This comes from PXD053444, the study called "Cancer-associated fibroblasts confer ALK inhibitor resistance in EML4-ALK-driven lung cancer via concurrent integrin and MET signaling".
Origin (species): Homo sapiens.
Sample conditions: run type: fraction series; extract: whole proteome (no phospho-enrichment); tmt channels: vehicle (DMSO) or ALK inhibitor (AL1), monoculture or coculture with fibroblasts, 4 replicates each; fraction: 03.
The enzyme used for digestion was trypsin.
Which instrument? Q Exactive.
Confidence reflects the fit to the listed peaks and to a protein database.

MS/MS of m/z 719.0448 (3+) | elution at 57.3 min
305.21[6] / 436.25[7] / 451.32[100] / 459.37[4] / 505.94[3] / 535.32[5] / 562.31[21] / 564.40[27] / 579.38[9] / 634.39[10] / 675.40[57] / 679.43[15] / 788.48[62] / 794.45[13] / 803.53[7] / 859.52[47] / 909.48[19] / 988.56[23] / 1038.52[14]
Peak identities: [(451.32, "y1"), (788.48, "b4"), (675.40, "b3"), (859.52, "b5"), (564.40, "y2"), (988.56, "b6"), (562.31, "b2"), (909.48, "y5"), (679.43, "y3"), (1038.52, "y6"), (794.45, "y4"), (305.21, "cleaved tag")]
Match: [TMTpro]-EQLLAEEEDDDLK[TMTpro]
Certainty: 0.99
PTMs: a TMTpro tag on the N-terminus and a TMTpro tag on K13; Elemental formula: C80[13C]14H153N17[15N]4O35; Precursor error: -2.9 ppm; Intensity explained: 90%; Bond coverage: 11 of 12; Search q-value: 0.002; Species: Homo sapiens; Order taken from the database: E1-Q2